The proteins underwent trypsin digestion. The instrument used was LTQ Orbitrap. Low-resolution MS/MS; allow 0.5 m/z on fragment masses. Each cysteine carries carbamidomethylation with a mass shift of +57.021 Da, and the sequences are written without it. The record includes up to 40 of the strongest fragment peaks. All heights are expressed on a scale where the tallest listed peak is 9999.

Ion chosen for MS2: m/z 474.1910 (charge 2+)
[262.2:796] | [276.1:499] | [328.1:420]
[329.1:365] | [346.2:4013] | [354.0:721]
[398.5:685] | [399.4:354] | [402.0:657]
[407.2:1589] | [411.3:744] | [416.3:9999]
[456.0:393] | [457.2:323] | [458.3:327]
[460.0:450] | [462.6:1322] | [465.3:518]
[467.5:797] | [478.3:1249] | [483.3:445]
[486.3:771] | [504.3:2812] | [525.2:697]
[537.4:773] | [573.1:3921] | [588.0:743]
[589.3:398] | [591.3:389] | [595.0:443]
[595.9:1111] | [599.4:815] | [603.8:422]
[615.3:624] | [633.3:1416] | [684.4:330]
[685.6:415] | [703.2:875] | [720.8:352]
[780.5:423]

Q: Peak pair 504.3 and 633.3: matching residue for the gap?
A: The residue mass of glutamate (E) is 129.0, which matches the gap of 129.0.

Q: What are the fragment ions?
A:
* 262.2 = y2
* 504.3 = y4
* 633.3 = y5
* 780.5 = y6
* 573.1 = b4
* 486.3 = y4-H2O
* 615.3 = y5-H2O
* 346.2 = b3-H3PO4
* 703.2 = b6-H3PO4
* 416.3 = a3

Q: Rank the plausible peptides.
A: S[+79.9663]FEELDK (almost certain, 99%)

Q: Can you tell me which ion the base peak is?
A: Peak at m/z 416.3, assigned a3: the first 3 residues (SFE), charge 1+, minus CO.